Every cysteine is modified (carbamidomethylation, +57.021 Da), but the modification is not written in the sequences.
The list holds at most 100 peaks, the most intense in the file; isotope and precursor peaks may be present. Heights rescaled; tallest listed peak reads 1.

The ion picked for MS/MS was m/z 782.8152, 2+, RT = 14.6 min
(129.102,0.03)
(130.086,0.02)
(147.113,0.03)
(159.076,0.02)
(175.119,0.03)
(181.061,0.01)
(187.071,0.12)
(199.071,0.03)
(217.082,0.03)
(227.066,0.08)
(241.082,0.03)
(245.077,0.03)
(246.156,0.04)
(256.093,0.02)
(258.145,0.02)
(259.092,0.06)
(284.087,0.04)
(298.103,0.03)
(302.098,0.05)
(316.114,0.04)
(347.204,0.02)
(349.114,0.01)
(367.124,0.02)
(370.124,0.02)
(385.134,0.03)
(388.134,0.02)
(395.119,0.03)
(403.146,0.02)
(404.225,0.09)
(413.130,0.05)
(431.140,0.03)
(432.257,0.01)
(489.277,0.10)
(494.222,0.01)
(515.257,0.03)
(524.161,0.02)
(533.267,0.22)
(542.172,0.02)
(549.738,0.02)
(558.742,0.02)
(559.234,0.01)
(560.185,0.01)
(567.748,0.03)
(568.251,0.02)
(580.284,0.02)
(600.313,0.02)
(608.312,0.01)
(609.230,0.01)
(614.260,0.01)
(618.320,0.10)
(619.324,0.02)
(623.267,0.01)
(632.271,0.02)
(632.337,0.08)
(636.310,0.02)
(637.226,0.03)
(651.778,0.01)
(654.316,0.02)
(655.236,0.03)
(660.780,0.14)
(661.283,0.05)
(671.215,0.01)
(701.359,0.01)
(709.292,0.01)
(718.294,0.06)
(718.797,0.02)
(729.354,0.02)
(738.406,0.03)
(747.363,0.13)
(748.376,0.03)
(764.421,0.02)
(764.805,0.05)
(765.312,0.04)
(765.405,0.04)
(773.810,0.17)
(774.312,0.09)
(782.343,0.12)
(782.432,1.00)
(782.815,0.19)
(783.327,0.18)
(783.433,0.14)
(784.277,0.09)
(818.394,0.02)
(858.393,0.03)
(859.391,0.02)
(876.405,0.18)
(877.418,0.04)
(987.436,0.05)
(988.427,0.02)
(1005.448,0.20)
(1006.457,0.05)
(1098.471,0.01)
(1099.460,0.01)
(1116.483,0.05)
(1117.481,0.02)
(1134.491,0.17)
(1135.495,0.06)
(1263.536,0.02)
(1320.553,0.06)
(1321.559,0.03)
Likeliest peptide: EDGEEEEEEGREK
Estimated confidence: firm, 99%
Formula: C60H93N17O32; Calculated monoisotopic mass: 1563.6173 Da; Precursor error: -0.9 ppm; Share of listed intensity explained: 53%; Bond coverage: 11 of 12; From protein: Cyclic nucleotide-gated channel beta-1 (CNGB1, Q28181); Residues the ladder does not order: R11-E12
Peak labels: 129.102 = y1-H2O; 130.086 = y1-NH3; 147.113 = y1; 159.076 = int GE-CO; 187.071 = int GE; 217.082 = a2; 227.066 = b2-H2O; 241.082 = int EE-H2O; 245.077 = b2; 258.145 = y2-H2O; 259.092 = int EE; 284.087 = b3-H2O; 298.103 = int GEE-H2O; 302.098 = b3; 316.114 = int GEE; 370.124 = int EEE-H2O; 388.134 = int EEE; 403.146 = a4; 413.130 = b4-H2O; 431.140 = b4; 432.257 = y3; 489.277 = y4; 494.222 = y8-H2O++; 542.172 = b5-H2O; 558.742 = y9-H2O++; 559.234 = y9-NH3++; 560.185 = b5; 567.748 = y9++; 568.251 = y9++ isotope; 600.313 = y5-H2O; 618.320 = y5; 619.324 = y5 isotope; 623.267 = y10-H2O++; 632.271 = y10++; 651.778 = y11-H2O++; 660.780 = y11++; 661.283 = y11++ isotope; 671.215 = b6-H2O; 709.292 = y12-H2O++; 718.294 = y12++; 718.797 = y12++ isotope; 729.354 = y6-H2O; 747.363 = y6; 773.810 = parent-H2O++; 774.312 = parent-H2O++ isotope; 782.815 = parent++; 858.393 = y7-H2O; 859.391 = y7-H2O isotope; 876.405 = y7; 987.436 = y8-H2O; 988.427 = y8-NH3; 1005.448 = y8; 1006.457 = y8 isotope; 1116.483 = y9-H2O; 1117.481 = y9-H2O isotope; 1134.491 = y9; 1135.495 = y9 isotope; 1263.536 = y10; 1320.553 = y11; 1321.559 = y11 isotope

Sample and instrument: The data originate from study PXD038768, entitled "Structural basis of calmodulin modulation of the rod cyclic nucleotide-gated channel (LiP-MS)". Species: Bos taurus. Limited proteolysis coupled to mass spectrometry (LiP-MS) was used to map structural changes in the rod cyclic nucleotide-gated channel when it binds calmodulin, directly in native bovine rod outer segment membranes. Membrane suspensions were incubated with increasing amounts of calmodulin (0-3 ug) and briefly digested with proteinase K (LiP), or mock-treated with water as trypsin-only controls, in quadruplicates. The sample: material: rod outer segment membranes. Digestion protease: trypsin. Acquisition details: instrument Orbitrap Exploris 480, fragmentation HCD.